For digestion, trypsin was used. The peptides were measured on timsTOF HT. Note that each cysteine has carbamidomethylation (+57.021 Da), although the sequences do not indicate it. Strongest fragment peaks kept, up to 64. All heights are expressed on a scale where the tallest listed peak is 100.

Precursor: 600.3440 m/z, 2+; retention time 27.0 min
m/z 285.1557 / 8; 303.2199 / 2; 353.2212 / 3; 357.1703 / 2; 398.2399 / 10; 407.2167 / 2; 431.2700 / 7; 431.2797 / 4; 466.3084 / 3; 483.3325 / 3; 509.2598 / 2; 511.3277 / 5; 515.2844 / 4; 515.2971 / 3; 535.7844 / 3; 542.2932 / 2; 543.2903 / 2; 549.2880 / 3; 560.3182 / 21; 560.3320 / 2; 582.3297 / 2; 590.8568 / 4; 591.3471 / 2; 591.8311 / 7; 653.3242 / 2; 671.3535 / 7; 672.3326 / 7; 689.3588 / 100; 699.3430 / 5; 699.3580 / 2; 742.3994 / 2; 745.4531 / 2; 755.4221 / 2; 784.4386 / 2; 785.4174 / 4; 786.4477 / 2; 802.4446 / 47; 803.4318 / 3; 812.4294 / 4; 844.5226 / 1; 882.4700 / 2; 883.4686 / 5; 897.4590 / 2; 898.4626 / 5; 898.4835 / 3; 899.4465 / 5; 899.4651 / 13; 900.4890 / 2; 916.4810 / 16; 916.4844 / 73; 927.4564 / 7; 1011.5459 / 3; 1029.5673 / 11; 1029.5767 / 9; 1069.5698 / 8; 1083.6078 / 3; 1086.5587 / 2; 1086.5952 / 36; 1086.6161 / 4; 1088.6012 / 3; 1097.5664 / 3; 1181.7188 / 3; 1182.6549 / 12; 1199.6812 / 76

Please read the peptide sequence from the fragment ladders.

The precursor ion (m/z 600.3440, charge 2+) has a neutral mass of 1198.673 Da.

In the y series, reading runs from the C-terminus and begins at water plus a proton (19.018):
y2 303.2199: +284.2021 = a gap consistent with K + R
y3 431.2700: +128.0501 = Q
y4 560.3182: +129.0482 = E
y5 689.3588: +129.0406 = E
y6 802.4446: +113.0858 = L/I
y7 916.4844: +114.0398 = N
y8 1029.5673: +113.0829 = L/I
y9 1086.5952: +57.0279 = G
Step from the last y ion to MH+: 113.09 = L/I

Start at 1.007 (a proton) and follow the b series from the N-terminus:
b? 398.2399: +397.2326 = a gap, not read here
b? 511.3277: +113.0878 = L/I
b? 897.4590: +386.1313 = a gap, not read here
From the last b ion to the whole peptide (MH+, less water): 284.21 = a gap consistent with K + R

These steps get as far as LGLNLEEQ<gap 284.2021>, leaving the gaps open. Mass does not tell L from I, so L stands for either.

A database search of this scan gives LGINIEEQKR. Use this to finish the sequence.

284.2021 = KR (calculated 284.196)
Whole peptide: calculated 1198.667 Da, measured 1198.673.

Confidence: almost certain
Identified fragments:
303.2199	y2
431.2700	y3
560.3182	y4
689.3588	y5
802.4446	y6
916.4844	y7
1029.5673	y8
515.2844	y8 2+
1086.5952	y9
398.2399	b4
511.3277	b5
897.4590	b8
543.2903	y4-NH3
671.3535	y5-H2O
672.3326	y5-NH3
784.4386	y6-H2O
785.4174	y6-NH3
898.4835	y7-H2O
899.4651	y7-NH3
1011.5459	y8-H2O
1069.5698	y9-NH3
483.3325	a5
591.3471	p-H2O 2+
591.8311	p-NH3 2+
1199.6812	p
285.1557	internal GIN